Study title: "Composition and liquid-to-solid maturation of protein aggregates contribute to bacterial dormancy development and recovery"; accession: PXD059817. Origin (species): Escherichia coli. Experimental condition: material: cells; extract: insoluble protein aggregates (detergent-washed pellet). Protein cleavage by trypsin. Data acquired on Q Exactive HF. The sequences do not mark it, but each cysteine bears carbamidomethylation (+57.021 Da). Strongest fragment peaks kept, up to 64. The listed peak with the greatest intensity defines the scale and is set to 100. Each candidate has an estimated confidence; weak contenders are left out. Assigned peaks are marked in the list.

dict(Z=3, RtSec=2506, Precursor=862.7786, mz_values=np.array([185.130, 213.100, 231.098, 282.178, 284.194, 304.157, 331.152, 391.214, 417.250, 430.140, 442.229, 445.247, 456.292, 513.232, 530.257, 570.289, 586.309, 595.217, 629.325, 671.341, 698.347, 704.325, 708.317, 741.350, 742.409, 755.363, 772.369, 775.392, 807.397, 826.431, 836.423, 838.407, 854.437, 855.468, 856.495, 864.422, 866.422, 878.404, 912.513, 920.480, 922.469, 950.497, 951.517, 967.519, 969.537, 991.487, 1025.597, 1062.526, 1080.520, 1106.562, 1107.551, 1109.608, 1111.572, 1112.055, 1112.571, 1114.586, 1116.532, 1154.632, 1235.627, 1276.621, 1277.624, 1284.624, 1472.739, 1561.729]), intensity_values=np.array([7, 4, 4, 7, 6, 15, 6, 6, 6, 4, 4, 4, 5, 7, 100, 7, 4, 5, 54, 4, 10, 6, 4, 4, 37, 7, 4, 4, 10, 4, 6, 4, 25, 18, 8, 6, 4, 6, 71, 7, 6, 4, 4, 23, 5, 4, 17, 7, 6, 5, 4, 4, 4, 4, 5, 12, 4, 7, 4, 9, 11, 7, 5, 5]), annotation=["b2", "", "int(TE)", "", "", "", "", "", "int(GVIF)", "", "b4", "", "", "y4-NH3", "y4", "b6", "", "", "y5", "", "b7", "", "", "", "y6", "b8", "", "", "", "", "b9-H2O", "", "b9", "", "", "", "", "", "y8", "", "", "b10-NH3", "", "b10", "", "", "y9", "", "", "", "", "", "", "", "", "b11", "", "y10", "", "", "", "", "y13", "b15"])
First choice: LAEQGAQGVIFGCTEIGLLVPEER
Match confidence: 0.99
Other candidates: nothing close
Mods: only the fixed ones
Precursor mass error: -0.8 ppm
Bond coverage: 14 of 23
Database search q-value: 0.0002
Taxon: Escherichia coli
Observed mass: 2585.314 Da
Residues whose order the peaks leave open: L1-A2, E3-Q4, G5-A6, G12-T14, G17-L18, P21-R24